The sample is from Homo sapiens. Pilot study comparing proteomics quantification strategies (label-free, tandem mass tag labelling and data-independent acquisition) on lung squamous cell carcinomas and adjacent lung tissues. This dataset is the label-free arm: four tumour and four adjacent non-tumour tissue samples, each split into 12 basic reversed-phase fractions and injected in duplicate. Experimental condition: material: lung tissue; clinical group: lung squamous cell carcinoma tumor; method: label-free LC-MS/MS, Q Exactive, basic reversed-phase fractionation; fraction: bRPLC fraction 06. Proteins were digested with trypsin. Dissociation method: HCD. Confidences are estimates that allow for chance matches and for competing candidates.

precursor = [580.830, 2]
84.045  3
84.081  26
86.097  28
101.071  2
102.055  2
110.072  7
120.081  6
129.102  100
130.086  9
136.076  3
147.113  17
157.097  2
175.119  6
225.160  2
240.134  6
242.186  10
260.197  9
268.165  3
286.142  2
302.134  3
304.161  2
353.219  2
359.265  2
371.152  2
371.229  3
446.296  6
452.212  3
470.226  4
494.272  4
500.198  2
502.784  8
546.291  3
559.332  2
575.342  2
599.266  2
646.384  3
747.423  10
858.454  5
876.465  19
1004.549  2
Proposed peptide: [+43.0058]-LKETAESVLK, probability 0.99
Mods: carbamylation on the N-terminus; Molecular formula: C50H89N13O18; Protein: Heat shock 70 kDa protein 4 (HSPA4, P34932); Protein positions: 125-134
Fragment matches: 84.045 [imm. E-H2O] | 84.081 [imm. K-NH3] | 86.097 [imm. L/I] | 102.055 [imm. E] | 129.102 [a1] | 130.086 [y1-NH3] | 147.113 [y1] | 157.097 [b1] | 242.186 [y2-H2O] | 260.197 [y2] | 268.165 [b2-NH3] | 302.134 [int. ETA] | 359.265 [y3] | 446.296 [y4] | 494.272 [y9-NH3^2] | 502.784 [y9^2] | 575.342 [y5] | 747.423 [y7] | 858.454 [y8-H2O] | 876.465 [y8]